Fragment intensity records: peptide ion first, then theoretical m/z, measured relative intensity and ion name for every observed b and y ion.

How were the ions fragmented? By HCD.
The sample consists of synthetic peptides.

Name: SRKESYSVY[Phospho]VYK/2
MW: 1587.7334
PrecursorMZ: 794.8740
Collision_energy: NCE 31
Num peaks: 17
147.113 73 y(1)
244.140 8 b(2)
310.176 100 y(2)
409.245 25 y(3)
469.241 10 b(8)^2+
501.278 13 b(4)
590.755 82 b(9)^2+
640.290 57 b(10)^2+
652.274 31 y(4)
721.821 14 b(11)^2+
751.373 30 b(6)
838.405 14 b(7)
937.474 32 b(8)
1088.470 10 y(8)
1180.503 32 b(9)
1279.572 69 b(10)
1442.635 35 b(11)

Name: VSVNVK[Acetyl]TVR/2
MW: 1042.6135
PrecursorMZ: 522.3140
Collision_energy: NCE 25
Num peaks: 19
175.119 10 y(1)
187.108 37 b(2)
274.187 8 y(2)
286.176 5 b(3)
322.708 2 y(5)^2+
375.235 22 y(3)
379.730 13 y(6)^2+
400.219 15 b(4)
429.264 65 y(7)^2+
472.780 17 y(8)^2+
499.287 11 b(5)
545.341 70 y(4)
644.409 34 y(5)
669.393 3 b(6)
758.452 100 y(6)
770.441 2 b(7)
857.520 50 y(7)
869.509 1 b(8)
944.552 37 y(8)

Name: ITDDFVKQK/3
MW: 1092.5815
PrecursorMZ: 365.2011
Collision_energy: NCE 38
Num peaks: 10
147.113 41 y(1)
215.139 5 b(2)
275.171 85 y(2)
325.205 12 y(5)^2+
382.719 5 y(6)^2+
403.266 100 y(3)
502.335 52 y(4)
649.403 29 y(5)
764.430 21 y(6)
879.457 11 y(7)

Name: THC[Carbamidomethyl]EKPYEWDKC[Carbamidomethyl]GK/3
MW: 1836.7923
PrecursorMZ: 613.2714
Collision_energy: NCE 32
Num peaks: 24
147.113 9 y(1)
204.134 16 y(2)
239.114 100 b(2)
364.165 34 y(3)
377.171 8 b(6)^2+
397.187 8 y(6)^2+
399.145 18 b(3)
458.703 9 b(7)^2+
492.260 32 y(4)
523.224 7 b(8)^2+
528.187 17 b(4)
543.240 4 y(8)^2+
591.766 24 y(9)^2+
607.287 39 y(5)
655.814 19 y(10)^2+
656.282 14 b(5)
673.777 7 b(10)^2+
720.335 8 y(11)^2+
793.366 37 y(6)
800.350 88 y(12)^2+
922.409 26 y(7)
1045.441 5 b(8)
1085.472 15 y(8)
1182.525 43 y(9)

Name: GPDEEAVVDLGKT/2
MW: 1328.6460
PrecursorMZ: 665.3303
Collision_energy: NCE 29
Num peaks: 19
120.066 64 y(1)
155.081 64 b(2)
248.160 28 y(2)
270.108 100 b(3)
305.182 59 y(3)
399.151 62 b(4)
418.266 50 y(4)
528.194 41 b(5)
533.293 86 y(5)
599.231 25 b(6)
632.361 95 y(6)
636.820 45 y(12)^2+
698.299 42 b(7)
731.430 48 y(7)
797.368 19 b(8)
802.467 96 y(8)
931.509 77 y(9)
1060.552 30 y(10)
1175.579 46 y(11)

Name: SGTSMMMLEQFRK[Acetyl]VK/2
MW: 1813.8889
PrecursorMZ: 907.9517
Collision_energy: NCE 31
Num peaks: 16
145.061 5 b(2)
147.113 28 y(1)
246.181 10 y(2)
464.181 11 b(5)
572.388 11 y(4)
676.365 15 y(10)^2+
719.456 14 y(5)
785.401 37 y(12)^2+
835.925 14 y(13)^2+
847.515 35 y(6)
864.436 9 y(14)^2+
976.557 72 y(7)
1089.641 85 y(8)
1220.682 100 y(9)
1351.723 56 y(10)
1482.763 15 y(11)

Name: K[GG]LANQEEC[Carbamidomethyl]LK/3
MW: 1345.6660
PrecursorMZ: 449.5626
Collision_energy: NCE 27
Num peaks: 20
147.113 25 y(1)
214.137 3 b(3)^2+
260.197 19 y(2)
271.158 13 b(4)^2+
335.188 7 b(5)^2+
356.229 52 b(2)
399.709 2 b(6)^2+
403.689 4 y(6)^2+
420.228 47 y(3)
427.266 51 b(3)
460.711 3 y(7)^2+
464.230 1 b(7)^2+
541.309 29 b(4)
544.245 1 b(8)^2+
549.270 100 y(4)
669.368 20 b(5)
678.313 60 y(5)
798.410 2 b(6)
806.371 8 y(6)
920.414 4 y(7)

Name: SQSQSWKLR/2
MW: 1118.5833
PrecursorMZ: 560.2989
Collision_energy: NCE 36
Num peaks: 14
175.119 19 y(1)
216.098 50 b(2)
288.203 12 y(2)
303.130 10 b(3)
345.208 2 y(5)^2+
416.298 13 y(3)
452.754 10 y(7)^2+
473.243 2 b(8)^2+
516.783 2 y(8)^2+
602.377 18 y(4)
689.409 44 y(5)
817.468 25 y(6)
904.500 100 y(7)
945.479 2 b(8)

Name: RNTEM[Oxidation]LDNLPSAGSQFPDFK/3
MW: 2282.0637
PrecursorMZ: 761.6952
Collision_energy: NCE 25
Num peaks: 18
147.113 9 y(1)
294.181 9 y(2)
438.698 5 b(7)^2+
495.719 27 b(8)^2+
506.261 23 y(4)
552.261 95 b(9)^2+
590.785 91 y(11)^2+
648.277 9 b(5)
653.329 9 y(5)
868.420 5 y(7)
876.388 9 b(7)
889.412 9 b(16)^2+
925.441 36 y(8)
990.431 50 b(8)
996.479 14 y(9)
1083.510 9 y(10)
1103.515 73 b(9)
1180.563 100 y(11)